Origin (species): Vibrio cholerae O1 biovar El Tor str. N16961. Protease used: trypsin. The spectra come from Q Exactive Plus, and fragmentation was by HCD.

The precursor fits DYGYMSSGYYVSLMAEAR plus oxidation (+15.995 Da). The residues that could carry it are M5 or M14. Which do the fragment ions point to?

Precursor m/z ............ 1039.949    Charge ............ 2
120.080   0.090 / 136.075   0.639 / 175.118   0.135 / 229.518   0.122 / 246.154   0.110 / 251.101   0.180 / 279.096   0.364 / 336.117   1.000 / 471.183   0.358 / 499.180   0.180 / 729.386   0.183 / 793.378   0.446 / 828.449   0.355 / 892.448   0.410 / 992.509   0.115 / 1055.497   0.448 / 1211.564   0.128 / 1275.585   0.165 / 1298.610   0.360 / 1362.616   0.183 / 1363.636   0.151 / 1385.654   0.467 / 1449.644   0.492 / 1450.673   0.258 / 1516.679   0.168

y7 at 793.378, y9 at 1055.497 and y13 at 1449.644 will fit M14 but will not fit M5. The modified residue is M14: DYGYMSSGYYVSLM(ox)AEAR.

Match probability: 0.99
Ions assigned:
336.117,b3
136.075,immonium Y
1449.644,y13
1385.654,y13-CH4SO
1055.497,y9
793.378,y7
892.448,y8
279.096,b2
471.183,a4
828.449,y8-CH4SO
729.386,y7-CH4SO
1362.616,y12
499.180,b4
251.101,a2
1275.585,y11
175.118,y1
246.154,y2